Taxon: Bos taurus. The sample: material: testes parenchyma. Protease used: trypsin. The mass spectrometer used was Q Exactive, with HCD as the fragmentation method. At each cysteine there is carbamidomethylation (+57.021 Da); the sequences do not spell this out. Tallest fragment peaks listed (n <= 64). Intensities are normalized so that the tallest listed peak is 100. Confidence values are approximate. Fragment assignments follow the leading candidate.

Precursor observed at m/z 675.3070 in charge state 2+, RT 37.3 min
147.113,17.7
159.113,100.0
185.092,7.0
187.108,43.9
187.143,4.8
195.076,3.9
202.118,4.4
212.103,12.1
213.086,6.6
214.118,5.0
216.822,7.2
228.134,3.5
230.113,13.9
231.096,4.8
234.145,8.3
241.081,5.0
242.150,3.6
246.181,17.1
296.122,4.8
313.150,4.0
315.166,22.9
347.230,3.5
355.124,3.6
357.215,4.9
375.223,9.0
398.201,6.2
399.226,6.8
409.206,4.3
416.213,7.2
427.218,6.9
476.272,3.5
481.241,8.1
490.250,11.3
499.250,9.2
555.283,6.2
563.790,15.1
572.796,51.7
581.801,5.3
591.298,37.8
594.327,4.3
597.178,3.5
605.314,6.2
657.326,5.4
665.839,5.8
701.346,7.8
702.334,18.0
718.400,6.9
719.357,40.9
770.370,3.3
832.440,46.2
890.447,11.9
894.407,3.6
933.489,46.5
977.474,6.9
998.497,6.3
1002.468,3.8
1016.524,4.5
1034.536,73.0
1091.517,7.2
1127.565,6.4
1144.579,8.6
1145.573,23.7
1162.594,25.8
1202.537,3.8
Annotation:
* 147.113 = y1
* 890.447 = y8
* 234.145 = y2
* 1091.517 = y10
* 718.400 = y6
* 977.474 = y9
* 605.314 = y5
* 241.081 = b2-H2O
* 231.096 = a2
* 355.124 = b3-H2O
* 476.272 = y4
* 347.230 = y3
Candidates:
1. EENSGDLEELSK | 0.90
Molecular formula: C54H88N14O26
Calculated monoisotopic mass: 1348.5994 Da
Precursor mass error: +0.0 ppm
Intensity explained: 10%
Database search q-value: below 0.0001
Protein: Biorientation of chromosomes in cell division 1 like 1 (BOD1L1, A0AAA9T5M5)
Organism: Bos taurus
Observed mass: 1348.599 Da
Looks chimeric with: SVQTTLQTDEVK, charge 2, m/z 674.85; its peaks: b2 187.108, y2 246.181, b3 315.166, y3 375.223, b4 416.213, y4 490.250, y5 591.298, y6 719.357, y7 832.440, y8 933.489, y9 1034.536, y10 1162.594